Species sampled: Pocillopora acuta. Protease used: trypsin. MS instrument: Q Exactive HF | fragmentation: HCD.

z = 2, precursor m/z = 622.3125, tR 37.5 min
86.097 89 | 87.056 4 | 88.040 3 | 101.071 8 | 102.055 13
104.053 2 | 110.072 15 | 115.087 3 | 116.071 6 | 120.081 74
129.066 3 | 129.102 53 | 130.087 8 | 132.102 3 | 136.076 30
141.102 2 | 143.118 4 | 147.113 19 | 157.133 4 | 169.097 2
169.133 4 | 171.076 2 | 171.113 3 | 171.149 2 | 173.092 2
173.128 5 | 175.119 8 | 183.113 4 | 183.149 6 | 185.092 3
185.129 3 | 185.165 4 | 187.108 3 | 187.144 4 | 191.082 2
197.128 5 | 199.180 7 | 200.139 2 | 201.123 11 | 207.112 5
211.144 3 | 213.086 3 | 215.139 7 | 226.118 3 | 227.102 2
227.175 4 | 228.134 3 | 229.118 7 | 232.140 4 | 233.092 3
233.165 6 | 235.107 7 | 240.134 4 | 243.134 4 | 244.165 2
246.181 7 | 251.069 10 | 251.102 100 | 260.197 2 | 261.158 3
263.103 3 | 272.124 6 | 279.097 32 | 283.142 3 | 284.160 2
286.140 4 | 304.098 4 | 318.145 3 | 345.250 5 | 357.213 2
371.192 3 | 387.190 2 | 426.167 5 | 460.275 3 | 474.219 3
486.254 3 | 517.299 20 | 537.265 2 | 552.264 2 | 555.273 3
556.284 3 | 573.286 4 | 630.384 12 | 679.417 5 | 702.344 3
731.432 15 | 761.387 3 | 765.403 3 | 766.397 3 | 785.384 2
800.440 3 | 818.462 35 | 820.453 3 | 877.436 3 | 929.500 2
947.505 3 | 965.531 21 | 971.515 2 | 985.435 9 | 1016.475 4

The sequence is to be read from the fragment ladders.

For the precursor at m/z 622.3125 in charge state 2+, the neutral mass is 1242.610 Da.

y ions read from the C-terminal end; the starting point is water plus a proton (19.018):
y1 147.113: +128.095 = K
y2 246.181: +99.068 = V
y3 345.250: +99.069 = V
y4 460.275: +115.025 = D
y5 517.299: +57.024 = G
y6 630.384: +113.085 = L/I
y7 731.432: +101.048 = T
y8 818.462: +87.030 = S
y9 965.531: +147.069 = F
From the end of the y ladder to the whole peptide (MH+): 278.09 = possibly D + Y, or M + M(+15.99)

b ions read from the N-terminal end; the starting point is a proton (1.007):
b2 279.097: +278.090 = possibly D + Y, or F + M, or M + M(+15.99)
b3 426.167: +147.070 = F

These steps get as far as [278.090]FSTLGDVVK, leaving the gaps open. Each L may be isoleucine.

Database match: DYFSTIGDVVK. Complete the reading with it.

DY accounts for the 278.090 gap (calc. 278.090).
The peptide's calculated mass is 1242.613 Da.

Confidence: confident
Assigned peaks: y1 = 147.113; y2 = 246.181; y3 = 345.250; y4 = 460.275; y5 = 517.299; y6 = 630.384; y7 = 731.432; y8 = 818.462; y9 = 965.531; b2 = 279.097; b3 = 426.167; y1-H2O = 129.102; y1-NH3 = 130.087; y7-H2O++ = 357.213; y10-NH3++ = 556.284; a1 = 88.040; a2 = 251.102; int IG-CO = 143.118; int IG = 171.113; int TI-CO = 187.144; int TI-H2O = 197.128; int FS-CO = 207.112; int TI = 215.139; int FS = 235.107; int GDV = 272.124; int IGD = 286.140; int GDVV = 371.192; int TIGD = 387.190; immonium L/I = 86.097; immonium F = 120.081; immonium Y = 136.076